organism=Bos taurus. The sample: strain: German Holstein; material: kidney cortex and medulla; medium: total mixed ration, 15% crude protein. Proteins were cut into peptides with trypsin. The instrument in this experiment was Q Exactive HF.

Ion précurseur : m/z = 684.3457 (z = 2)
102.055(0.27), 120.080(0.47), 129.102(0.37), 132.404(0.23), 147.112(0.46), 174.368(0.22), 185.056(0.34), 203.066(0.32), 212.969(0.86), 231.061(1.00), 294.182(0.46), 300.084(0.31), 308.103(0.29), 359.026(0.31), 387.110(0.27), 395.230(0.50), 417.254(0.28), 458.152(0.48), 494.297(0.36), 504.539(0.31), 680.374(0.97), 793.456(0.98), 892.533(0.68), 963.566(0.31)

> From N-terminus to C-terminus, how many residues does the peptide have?
12 amino acid residues.

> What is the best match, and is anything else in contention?
* DDSSAVIWVTFK | high

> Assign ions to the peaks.
| m/z | ion |
|---|---|
| 120.080 | Imm-F |
| 129.102 | y1-H2O |
| 147.112 | y1 |
| 203.066 | a2 |
| 231.061 | b2 |
| 294.182 | y2 |
| 300.084 | b3-H2O |
| 387.110 | b4-H2O |
| 395.230 | y3 |
| 458.152 | b5-H2O |
| 494.297 | y4 |
| 680.374 | y5 |
| 793.456 | y6 |
| 892.533 | y7 |
| 963.566 | y8 |

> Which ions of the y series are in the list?
y1, y2, y3, y4, y5, y6, y7 and y8.

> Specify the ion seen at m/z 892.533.
m/z 892.533: y7, the last 7 residues (VIWVTFK), charge 1+.

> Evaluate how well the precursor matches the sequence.
Since the calculated m/z is 684.3457, the error works out to 0.0 ppm.

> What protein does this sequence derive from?
Coactosin-like protein (COTL1, Q2HJ57), residues 19 to 30.